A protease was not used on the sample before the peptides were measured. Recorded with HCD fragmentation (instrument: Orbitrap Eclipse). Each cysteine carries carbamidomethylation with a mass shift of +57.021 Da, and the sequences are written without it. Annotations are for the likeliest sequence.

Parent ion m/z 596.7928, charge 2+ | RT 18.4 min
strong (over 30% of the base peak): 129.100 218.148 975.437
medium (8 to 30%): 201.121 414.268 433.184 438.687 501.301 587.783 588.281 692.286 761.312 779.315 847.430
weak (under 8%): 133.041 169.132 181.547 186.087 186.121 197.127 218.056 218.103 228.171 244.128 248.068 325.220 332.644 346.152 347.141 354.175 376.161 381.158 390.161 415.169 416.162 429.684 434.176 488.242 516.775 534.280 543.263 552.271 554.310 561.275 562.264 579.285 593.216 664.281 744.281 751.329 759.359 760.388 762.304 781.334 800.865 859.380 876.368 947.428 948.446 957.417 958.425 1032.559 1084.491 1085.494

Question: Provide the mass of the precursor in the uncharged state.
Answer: Computed: 1191.571 Da. Method: (m/z − 1.00728) × 2.

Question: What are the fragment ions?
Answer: y2 +KA at 218.148; y4 +PV at 414.268; y5 +S at 501.301; y7 +CV at 760.388; y8 +S at 847.430; y10 +GK at 1032.559; y10²⁺ at 516.775; b2 +CG at 218.056; b3 +K at 346.152; b4 +S at 433.184; b5 +C at 593.216; b6 +V at 692.286; b7 +S at 779.315; b7²⁺ at 390.161; b8 +P at 876.368; b8²⁺ at 438.687; b9 +V at 975.437; b10²⁺ +K at 552.271; y2-NH3 at 201.121; b4-H2O at 415.169; b4-NH3 at 416.162; b7-H2O at 761.312; b7-H2O²⁺ at 381.158; b8-H2O²⁺ at 429.684; b9-H2O at 957.417; b10-H2O²⁺ at 543.263; a1 at 133.041; precursor-H2O²⁺ at 587.783; precursor-NH3²⁺ at 588.281; int(PV-CO) at 169.132; int(GK) at 186.121; int(PV) at 197.127; int(VK) at 228.171; int(SC) at 248.068; int(PVK) at 325.220; int(KSC) at 376.161; b9-H2O 13C at 958.425

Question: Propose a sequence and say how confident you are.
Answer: CGKSCVSPVKA (high)